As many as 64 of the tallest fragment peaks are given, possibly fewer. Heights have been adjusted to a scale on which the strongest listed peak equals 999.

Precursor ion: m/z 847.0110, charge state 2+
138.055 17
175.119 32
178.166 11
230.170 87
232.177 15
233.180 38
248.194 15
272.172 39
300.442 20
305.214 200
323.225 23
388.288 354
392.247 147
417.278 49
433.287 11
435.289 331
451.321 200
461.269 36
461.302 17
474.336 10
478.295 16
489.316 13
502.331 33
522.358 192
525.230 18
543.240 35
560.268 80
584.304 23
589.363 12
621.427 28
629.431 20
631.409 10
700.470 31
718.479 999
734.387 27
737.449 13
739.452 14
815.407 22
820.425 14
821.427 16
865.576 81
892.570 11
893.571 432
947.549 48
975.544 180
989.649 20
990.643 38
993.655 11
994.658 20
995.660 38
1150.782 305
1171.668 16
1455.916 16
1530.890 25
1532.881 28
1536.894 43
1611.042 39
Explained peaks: whole tag 305.214, b1+ 392.247, y1+ 451.321, y2+ 522.358, b2-H2O+ 525.230, b2+ 543.240, internal-C(triox)K(tmtpro) 584.304, y3+ 621.427, internal-K(tmtpro)PV 629.431, y4-H2O+ 700.470, y4+ 718.479, a3+ 947.549, b3+ 975.544, y5+ 1150.782, b5+ 1171.668
Hits: {"(tmtpro)-SC(triox)K(tmtpro)PVAK(tmtpro)": 0.90}
PTMs: a TMTpro tag on the N-terminus, trioxidation on C2, a TMTpro tag on K3 and a TMTpro tag on K7
Monoisotopic mass: 1692.0062 Da
Intensity explained: 53%
Cleavages seen: 6 of 6
Protein: ADAMTS-like protein 3 (ADAMTSL3, P82987)
Neutral mass: 1692.007 Da
Residues whose order the peaks leave open: none

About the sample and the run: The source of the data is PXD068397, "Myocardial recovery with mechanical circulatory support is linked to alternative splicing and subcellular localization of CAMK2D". The biological material was derived from Homo sapiens. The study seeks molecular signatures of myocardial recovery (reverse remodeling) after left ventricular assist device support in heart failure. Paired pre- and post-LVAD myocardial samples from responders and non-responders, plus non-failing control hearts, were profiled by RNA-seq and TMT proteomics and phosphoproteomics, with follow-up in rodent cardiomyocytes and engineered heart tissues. Digestion was done with trypsin. Measured on Q Exactive HF-X. These are deconvoluted peaks, so an ion of higher charge, the precursor included, can appear at its 1+ m/z.